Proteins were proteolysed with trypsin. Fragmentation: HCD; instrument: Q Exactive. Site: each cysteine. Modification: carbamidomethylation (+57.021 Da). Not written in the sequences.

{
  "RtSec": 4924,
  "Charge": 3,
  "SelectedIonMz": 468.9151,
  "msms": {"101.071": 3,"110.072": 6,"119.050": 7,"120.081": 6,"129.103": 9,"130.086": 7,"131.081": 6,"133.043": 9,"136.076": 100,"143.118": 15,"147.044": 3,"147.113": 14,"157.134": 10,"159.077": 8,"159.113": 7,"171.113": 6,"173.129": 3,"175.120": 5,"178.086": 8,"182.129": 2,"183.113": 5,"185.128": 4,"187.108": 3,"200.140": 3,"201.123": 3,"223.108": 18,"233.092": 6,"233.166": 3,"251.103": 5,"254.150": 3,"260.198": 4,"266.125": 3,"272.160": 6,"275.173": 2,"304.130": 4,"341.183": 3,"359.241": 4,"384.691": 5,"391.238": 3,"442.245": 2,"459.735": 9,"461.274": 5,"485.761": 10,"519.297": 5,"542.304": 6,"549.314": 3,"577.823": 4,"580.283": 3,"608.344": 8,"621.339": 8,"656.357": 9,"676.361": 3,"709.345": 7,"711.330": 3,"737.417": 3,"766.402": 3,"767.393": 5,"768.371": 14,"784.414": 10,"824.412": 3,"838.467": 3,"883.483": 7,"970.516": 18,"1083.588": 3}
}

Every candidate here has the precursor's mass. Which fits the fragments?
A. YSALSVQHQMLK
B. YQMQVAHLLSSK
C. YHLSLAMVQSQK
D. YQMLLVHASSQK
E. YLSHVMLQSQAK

A - YSALSVQHQMLK. Matched fragment ions of the b and y series: 14 for A, 2 for B, 3 for C, 3 for D and 2 for E.

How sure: 99%
Ion assignments:
101.071: Imm-Q
110.072: Imm-H
129.103: y1-H2O
130.086: y1-NH3
131.081: int. SA-CO
136.076: Imm-Y
147.113: y1
157.134: int. AL-CO
159.077: int. SA
159.113: int. SV-CO
173.129: int. LS-CO
183.113: int. LS-H2O
185.128: int. AL
187.108: int. SV
201.123: int. LS
223.108: a2
233.092: b2-H2O
251.103: b2
254.150: int. SAL-H2O
260.198: y2
266.125: int. QH
272.160: int. SAL
304.130: b3-H2O
391.238: y3
442.245: y7++
485.761: y8++
519.297: y4
542.304: y9++
577.823: y10++
621.339: y11++
656.357: y5
767.393: y6-NH3
784.414: y6
883.483: y7
970.516: y8